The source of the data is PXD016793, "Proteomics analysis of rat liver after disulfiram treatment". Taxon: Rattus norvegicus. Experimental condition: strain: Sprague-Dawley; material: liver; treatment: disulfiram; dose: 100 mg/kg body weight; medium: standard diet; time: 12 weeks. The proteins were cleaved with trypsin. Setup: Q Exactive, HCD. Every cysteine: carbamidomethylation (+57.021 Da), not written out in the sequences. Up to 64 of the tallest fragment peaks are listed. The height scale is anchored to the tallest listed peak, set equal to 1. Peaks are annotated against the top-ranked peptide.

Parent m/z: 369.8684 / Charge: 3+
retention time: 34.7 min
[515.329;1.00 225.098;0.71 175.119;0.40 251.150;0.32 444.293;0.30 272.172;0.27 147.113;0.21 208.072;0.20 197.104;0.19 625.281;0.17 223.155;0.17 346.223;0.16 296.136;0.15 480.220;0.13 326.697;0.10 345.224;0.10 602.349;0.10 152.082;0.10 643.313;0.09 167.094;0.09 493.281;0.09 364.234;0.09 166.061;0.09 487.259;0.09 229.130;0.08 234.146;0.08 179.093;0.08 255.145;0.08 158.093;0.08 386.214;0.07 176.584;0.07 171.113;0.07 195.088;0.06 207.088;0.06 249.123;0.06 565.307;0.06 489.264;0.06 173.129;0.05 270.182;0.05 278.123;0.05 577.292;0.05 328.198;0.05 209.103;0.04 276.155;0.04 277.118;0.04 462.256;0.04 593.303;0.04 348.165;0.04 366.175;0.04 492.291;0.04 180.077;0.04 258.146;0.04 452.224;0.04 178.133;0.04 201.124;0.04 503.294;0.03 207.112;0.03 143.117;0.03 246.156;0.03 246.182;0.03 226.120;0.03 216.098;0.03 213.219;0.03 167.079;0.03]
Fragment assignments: y1 +R at 175.119, y2 +P at 272.172, y3 +N at 386.214, y4 +T at 487.259, b2 +HL at 251.150, b3 +L at 364.234, b4 +E at 493.281, y1-NH3 at 158.093, y2-NH3 at 255.145, b3-H2O at 346.223, a2 at 223.155
Sequence: HLLEQTNPR, probability 99%
Calculated mass: 1106.5833 Da
Mass error: +0.1 ppm
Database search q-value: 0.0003
Protein: Methylthioribose-1-phosphate isomerase (Mri1, Q5HZE4)
Species: Rattus norvegicus
Neutral mass: 1106.583 Da